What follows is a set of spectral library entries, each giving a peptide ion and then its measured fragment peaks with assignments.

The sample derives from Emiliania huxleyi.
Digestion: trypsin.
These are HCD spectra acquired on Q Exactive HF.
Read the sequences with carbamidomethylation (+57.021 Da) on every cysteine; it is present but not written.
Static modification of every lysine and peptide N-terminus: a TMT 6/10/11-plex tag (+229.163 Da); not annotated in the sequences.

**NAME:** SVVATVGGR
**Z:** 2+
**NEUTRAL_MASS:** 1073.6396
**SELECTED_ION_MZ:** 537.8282
112.0874 (10%) = R-NH3 immonium
115.0870 (10%)
116.0710 (10%)
140.0820 (6%)
157.1087 (5%) = y1-H2O
158.0927 (37%) = y1-NH3
172.1081 (4%)
173.1288 (3%)
173.1499 (9%)
175.1192 (59%) = y1
176.1600 (7%)
186.1531 (10%)
188.1599 (10%)
215.1142 (6%) = y2-NH3
229.1298 (3%)
229.1673 (5%)
230.1705 (100%) = tag ion
248.1810 (7%)
254.1502 (5%)
255.1455 (9%)
262.1511 (4%)
272.1356 (12%) = y3-NH3
272.1720 (38%)
273.2123 (3%)
289.1621 (5%) = y3
289.2075 (9%) = a1
299.1920 (3%)
301.2077 (4%)
315.2600 (3%)
317.2025 (25%) = b1
343.2544 (4%)
353.2185 (4%)
371.2041 (4%) = y4-NH3
376.2759 (10%)
386.2603 (5%)
388.2294 (3%) = y4
388.2759 (9%) = a2
398.2608 (3%) = b2-H2O
416.2501 (5%)
416.2713 (20%) = b2
459.3320 (3%)
487.3452 (3%) = a3
501.2870 (3%)
515.3396 (22%) = b3
516.2973 (4%)
528.8222 (3%) = precursor-H2O++
545.2931 (7%)
560.3153 (7%) = y6
586.3767 (20%) = b4
614.3718 (5%)
616.3295 (5%)
617.3820 (3%)
643.3977 (4%)
659.3851 (6%) = y7
669.4136 (13%) = b5-H2O
673.3510 (8%)
687.4242 (16%) = b5
758.4532 (3%) = y8
774.4000 (3%)
845.4841 (5%)
916.5206 (5%)
917.5202 (13%)
919.5322 (14%)
920.5293 (14%)
$$$$
Assignment confidence: very strong